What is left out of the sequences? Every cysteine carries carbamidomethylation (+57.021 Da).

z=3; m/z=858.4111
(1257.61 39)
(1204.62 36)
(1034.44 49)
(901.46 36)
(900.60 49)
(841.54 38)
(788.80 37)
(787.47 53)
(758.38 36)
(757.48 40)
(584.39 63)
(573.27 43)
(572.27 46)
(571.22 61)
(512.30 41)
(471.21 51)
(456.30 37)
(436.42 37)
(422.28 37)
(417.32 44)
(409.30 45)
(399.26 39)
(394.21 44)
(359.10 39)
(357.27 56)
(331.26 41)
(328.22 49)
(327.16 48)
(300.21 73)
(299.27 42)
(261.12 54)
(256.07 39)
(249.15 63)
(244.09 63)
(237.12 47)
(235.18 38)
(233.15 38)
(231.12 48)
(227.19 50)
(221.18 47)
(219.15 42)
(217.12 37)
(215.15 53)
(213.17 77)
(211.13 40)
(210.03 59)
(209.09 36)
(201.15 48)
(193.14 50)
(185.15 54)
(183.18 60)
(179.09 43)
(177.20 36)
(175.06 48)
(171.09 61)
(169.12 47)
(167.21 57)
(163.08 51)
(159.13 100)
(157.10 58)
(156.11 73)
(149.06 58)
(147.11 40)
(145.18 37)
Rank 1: KDPEGLFLQDNIVAEFSVDENGH
How sure: high, 99%
Other possibilities: none close
Modified residues: none
Calculated mass: 2572.2082 Da
Mass error: +1.3 ppm
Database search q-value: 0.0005
Measured neutral mass: 2572.211 Da
Fragment annotation: 156.11 y1 +H; 213.17 y2 +G; 327.16 y3 +N; 456.30 y4 +E; 571.22 y5 +D; 757.48 y7 +SV; 244.09 b2 +KD; 171.09 b3^2+ +P; 787.47 b7; 394.21 b7^2+; 900.60 b8 +L; 1257.61 b11 +QDN; 901.46 b8 isotope

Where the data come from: Proteins were proteolysed with trypsin. The spectra were recorded with HCD fragmentation. Fragments were measured at unit resolution, so match them within 0.5 m/z.